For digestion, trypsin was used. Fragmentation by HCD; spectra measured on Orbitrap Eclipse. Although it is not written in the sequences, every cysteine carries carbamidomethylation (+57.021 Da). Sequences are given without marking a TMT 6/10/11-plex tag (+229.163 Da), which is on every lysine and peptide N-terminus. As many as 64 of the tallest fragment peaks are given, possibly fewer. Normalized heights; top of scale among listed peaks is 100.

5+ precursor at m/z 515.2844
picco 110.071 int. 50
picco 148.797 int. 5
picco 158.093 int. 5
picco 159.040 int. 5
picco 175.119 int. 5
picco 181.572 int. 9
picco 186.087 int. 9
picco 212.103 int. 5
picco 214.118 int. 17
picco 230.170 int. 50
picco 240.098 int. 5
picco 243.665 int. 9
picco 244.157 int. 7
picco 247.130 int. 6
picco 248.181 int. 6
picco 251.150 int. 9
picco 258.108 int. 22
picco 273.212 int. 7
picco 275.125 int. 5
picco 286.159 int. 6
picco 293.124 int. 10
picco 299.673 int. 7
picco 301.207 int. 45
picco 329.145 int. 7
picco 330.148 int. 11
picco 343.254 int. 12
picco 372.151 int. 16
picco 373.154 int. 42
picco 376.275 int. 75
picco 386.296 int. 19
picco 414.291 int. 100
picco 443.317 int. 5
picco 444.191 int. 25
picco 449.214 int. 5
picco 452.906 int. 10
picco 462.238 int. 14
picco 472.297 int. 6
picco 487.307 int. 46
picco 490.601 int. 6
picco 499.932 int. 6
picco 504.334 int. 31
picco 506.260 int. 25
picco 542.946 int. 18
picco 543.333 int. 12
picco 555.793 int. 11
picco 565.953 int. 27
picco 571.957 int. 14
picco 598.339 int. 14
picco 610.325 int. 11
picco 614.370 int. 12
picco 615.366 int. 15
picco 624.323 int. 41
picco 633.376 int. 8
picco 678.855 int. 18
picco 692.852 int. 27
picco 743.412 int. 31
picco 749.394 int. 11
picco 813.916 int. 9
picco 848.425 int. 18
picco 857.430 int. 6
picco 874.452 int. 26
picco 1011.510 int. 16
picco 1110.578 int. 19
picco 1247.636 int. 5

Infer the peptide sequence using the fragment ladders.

Precursor (5+) at m/z 515.2844: neutral mass 2571.386 Da.

Starting from water plus a proton (19.018), the y series reads from the C-terminus:
y1 376.275: +357.257 = K(+229.16)
y2 504.334: +128.059 = Q
y3 633.376: +129.042 = E
Between the last y ion and the whole peptide (MH+): 1939.02 = a gap (residues unknown)

b series read N-terminus first; origin at a proton (1.007):
b1 343.254: +342.247 = L/I with the terminal +229.16
b2 414.291: +71.037 = A
b3 543.333: +129.042 = E
b4 614.370: +71.037 = A
b5 743.412: +129.042 = E
b6 874.452: +131.040 = M
b7 1011.510: +137.058 = H
b8 1110.578: +99.068 = V
b9 1247.636: +137.058 = H

The complement of y 633.376 lies 692.39 from b 1247.636: a gap (residues unknown)

That gives LAEAEMHVH<gap 692.39>EQK; these steps do not settle the rest. Any L could be I.

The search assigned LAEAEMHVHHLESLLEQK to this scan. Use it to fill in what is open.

- HLESLL: calculated 692.386, observed 692.39
Calculated mass 2571.388 Da; observed 2571.386 Da.

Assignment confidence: secure, 99%
Fragment ions:
414.291 b_2
376.275 y_1
110.071 immonium H
230.170 tag ion
487.307 y_2-NH3
624.323 b_9^2
504.334 y_2
743.412 b_5
692.852 b_10^2
874.452 b_6
506.260 b_7^2
258.108 EQ internal
386.296 a_2
1110.578 b_8
848.425 b_13-H2O^2
542.946 b_12^3
1011.510 b_7
615.366 y_3-H2O
571.957 b_13^3
462.238 b_10^3
343.254 b_1
614.370 b_4
543.333 b_3
555.793 b_8^2
749.394 b_11^2
813.916 b_12^2
251.150 HL internal
633.376 y_3
244.157 y_2-NH3^2
247.130 HH-CO internal
499.932 b_11^3
857.430 b_13^2
275.125 HH internal
240.098 EQ-H2O internal
1247.636 b_9